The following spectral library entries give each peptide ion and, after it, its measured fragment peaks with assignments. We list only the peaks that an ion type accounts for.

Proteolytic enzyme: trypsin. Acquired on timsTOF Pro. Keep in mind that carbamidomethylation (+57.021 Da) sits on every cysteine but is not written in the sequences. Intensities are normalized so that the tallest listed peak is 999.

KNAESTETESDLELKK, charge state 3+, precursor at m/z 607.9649
307.143 103 b6-H2O++
416.742 94 y7++
517.327 164 y4
530.250 139 b5
531.782 164 y9++
613.281 142 b6-H2O
630.414 463 y5
690.333 122 y12++
745.434 260 y6
760.334 351 b7
829.397 102 b15-H2O++
832.463 999 y7
847.393 147 y15++
861.387 233 b8
943.497 109 y8-H2O
944.497 140 y8-NH3
961.510 716 y8
990.426 118 b9
1062.554 240 y9
Match confidence: very strong